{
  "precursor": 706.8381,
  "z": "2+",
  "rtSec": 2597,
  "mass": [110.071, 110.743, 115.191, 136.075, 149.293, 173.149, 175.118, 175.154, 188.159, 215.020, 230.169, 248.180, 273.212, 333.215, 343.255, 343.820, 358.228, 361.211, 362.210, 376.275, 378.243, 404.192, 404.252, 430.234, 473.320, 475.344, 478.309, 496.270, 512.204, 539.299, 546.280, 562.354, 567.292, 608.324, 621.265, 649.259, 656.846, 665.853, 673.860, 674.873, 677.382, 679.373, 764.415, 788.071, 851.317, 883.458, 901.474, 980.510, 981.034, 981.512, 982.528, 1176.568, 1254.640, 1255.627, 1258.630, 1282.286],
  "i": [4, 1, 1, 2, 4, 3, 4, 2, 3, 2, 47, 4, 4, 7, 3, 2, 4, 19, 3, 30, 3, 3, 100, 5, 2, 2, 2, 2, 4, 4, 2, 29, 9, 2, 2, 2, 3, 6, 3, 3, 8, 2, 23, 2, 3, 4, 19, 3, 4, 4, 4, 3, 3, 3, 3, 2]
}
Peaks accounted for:
| m/z | ion |
|---|---|
| 376.28 | y1 +K[+229.1629] |
| 562.35 | y2 +W |
| 677.38 | y3 +D |
| 764.42 | y4 +S |
| 901.47 | y5 +H |
| 361.21 | b1 +[+229.1629]-M |
| 512.20 | b2 +C[+47.9847] |
| 649.26 | b3 +H |
| 851.32 | b5 +SD |
| 883.46 | y5-18 |
| 333.22 | a1 |
| 621.27 | a3 |
| 110.07 | Imm-H |
| 230.17 | cleaved tag |
Likeliest peptide: [+229.1629]-MC[+47.9847]HSDWK[+229.1629], 0.90
Modifications: a TMT 6/10/11-plex tag on the N-terminus, trioxidation on C2 and a TMT 6/10/11-plex tag on K7; Molecular formula: C54[13C]8H95N13[15N]2O18S2; Monoisotopic mass: 1411.6630 Da; Share of listed intensity explained: 47%; Cleavages seen: 6 of 6; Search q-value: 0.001; Precursor neutral mass: 1411.662 Da; Order not fixed by the main ion series: none

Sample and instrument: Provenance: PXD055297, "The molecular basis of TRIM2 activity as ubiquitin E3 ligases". Organisms in this study: Homo sapiens and Mus musculus. Experimental condition: method: TMT isobaric labelling, high pH reversed-phase fractionation, nanoLC-MS/MS DDA; fraction: fraction 11. Protease used: trypsin. Fragmented using HCD.